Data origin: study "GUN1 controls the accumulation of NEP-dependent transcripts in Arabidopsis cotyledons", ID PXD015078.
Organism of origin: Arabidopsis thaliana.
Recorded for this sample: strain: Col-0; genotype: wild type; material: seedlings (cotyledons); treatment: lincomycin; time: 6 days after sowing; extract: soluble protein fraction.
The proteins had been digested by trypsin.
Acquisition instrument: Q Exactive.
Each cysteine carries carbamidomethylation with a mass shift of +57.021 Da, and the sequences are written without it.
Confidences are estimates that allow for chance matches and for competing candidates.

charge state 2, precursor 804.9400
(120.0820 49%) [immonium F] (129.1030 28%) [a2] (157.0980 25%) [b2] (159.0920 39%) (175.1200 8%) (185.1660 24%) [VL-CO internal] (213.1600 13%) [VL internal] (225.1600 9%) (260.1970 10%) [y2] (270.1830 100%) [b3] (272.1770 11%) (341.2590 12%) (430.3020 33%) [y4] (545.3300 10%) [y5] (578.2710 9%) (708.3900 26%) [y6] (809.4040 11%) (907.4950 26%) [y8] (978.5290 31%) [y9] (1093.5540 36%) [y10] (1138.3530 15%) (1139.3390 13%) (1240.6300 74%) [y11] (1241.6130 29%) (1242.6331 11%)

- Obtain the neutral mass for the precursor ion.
  The neutral mass is 1607.865 Da, from (m/z − 1.00728) × 2.

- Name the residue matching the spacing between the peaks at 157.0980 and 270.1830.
  The two peaks differ by 113.0850; this matches leucine or isoleucine (L/I), residue mass 113.0841.

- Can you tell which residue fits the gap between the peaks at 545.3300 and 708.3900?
  With a residue mass of 163.0633, tyrosine (Y) matches the gap of 163.0600.

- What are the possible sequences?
  GVLVFDAAQYDGILK (almost certain)

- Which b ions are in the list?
  b2 and b3.

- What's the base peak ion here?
  The m/z 270.1830 peak is b3, meaning the first 3 residues (GVL), charge 1+.